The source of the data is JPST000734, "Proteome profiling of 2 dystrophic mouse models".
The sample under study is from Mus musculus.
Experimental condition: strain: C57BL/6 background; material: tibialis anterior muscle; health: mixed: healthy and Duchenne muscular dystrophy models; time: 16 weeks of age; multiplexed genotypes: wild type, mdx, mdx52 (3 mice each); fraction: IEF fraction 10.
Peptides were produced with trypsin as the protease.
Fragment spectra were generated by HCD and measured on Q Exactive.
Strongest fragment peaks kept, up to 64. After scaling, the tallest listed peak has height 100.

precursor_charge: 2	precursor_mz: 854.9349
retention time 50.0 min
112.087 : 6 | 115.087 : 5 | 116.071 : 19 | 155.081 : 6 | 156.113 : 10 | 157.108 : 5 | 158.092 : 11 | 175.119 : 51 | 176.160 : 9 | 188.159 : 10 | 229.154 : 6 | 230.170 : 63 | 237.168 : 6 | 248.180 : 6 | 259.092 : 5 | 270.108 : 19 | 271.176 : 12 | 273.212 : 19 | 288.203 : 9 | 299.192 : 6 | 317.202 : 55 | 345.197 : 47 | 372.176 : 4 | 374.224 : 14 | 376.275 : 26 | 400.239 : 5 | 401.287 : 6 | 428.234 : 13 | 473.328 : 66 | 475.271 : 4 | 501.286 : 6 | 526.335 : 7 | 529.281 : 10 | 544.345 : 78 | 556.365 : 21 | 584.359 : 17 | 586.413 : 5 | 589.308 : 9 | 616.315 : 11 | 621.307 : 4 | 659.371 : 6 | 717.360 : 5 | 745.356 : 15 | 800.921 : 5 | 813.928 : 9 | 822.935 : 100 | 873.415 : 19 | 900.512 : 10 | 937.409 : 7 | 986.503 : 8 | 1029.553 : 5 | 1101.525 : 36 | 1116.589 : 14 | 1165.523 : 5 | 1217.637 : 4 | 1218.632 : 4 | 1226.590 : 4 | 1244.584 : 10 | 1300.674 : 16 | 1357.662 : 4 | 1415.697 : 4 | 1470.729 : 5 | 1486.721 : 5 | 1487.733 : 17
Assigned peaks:
- immonium R-NH3, 112.09
- y1-H2O, 157.11
- y1-NH3, 158.09
- y1, 175.12
- intact tag, 230.17
- y2-NH3, 271.18
- y2, 288.20
- a1, 317.20
- b1, 345.20
- internal LDE[+14.0157], 372.18
- y3, 401.29
- b2-CH4SO, 428.23
- y4-H2O, 526.34
- b3-CH4SO, 529.28
- y4, 544.35
- b4-CH4SO, 616.32
- y5, 659.37
- b5-CH4SO, 745.36
- p-CH4SO^2+, 822.94
- b6-CH4SO, 873.42
- y7, 900.51
- b6, 937.41
- b7-CH4SO, 986.50
- y8, 1029.55
- b8-CH4SO, 1101.53
- y9, 1116.59
- b8, 1165.52
- y10, 1217.64
- y10 isotope, 1218.63
- b9-CH4SO, 1244.58
- y11-CH4SO, 1300.67
- b10-CH4SO, 1357.66
Ranked matches:
1. [+229.1629]-DM[+15.9949]TSEQLDE[+14.0157]ILR: 0.90
PTMs: a TMT 6/10/11-plex tag on the N-terminus, oxidation on M2 and methylation on E9 | Chemical formula: C68[13C]4H122N17[15N]O27S | Theoretical neutral mass: 1707.8552 Da | Intensity explained: 65% | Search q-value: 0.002 | Taxon: Mus musculus | Measured neutral mass: 1707.855 Da